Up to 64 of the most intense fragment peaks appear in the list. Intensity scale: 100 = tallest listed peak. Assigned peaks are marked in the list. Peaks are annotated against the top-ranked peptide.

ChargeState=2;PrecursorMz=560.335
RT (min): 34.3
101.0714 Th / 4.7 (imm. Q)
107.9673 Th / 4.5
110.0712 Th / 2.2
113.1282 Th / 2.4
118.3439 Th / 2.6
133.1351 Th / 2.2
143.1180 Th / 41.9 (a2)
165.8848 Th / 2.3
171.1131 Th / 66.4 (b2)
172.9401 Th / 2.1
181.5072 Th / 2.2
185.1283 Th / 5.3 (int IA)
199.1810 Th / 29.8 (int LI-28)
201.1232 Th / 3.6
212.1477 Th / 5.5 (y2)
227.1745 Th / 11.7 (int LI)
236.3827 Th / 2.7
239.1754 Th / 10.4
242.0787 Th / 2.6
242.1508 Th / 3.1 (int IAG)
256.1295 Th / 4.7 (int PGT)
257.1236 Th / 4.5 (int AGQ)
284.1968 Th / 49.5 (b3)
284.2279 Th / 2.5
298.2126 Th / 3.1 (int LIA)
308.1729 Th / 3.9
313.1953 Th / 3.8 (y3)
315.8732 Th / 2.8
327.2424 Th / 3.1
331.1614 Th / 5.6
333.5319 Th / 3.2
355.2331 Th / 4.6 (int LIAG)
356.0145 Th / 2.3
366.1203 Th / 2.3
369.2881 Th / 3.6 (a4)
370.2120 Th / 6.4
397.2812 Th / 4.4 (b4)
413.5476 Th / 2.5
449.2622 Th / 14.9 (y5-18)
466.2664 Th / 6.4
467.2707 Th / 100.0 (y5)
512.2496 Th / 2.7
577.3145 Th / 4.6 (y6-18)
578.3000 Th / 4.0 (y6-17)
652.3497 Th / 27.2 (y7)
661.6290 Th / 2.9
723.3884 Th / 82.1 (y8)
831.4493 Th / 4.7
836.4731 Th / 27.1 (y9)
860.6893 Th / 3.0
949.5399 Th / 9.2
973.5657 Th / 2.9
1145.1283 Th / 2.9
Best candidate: AVLIAGQPGTGK(+8.01) (0.99)
Share of listed intensity explained: 82%
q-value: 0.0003
Protein's organism: Homo sapiens
Observed mass: 1118.655 Da

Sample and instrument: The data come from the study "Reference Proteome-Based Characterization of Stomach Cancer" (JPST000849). The material is from Homo sapiens. Experimental condition: strain: SNU-1; material: cells; health: stomach cancer; fraction: fraction 7. Proteolytic enzyme: trypsin. Acquisition details: instrument Q Exactive, fragmentation HCD.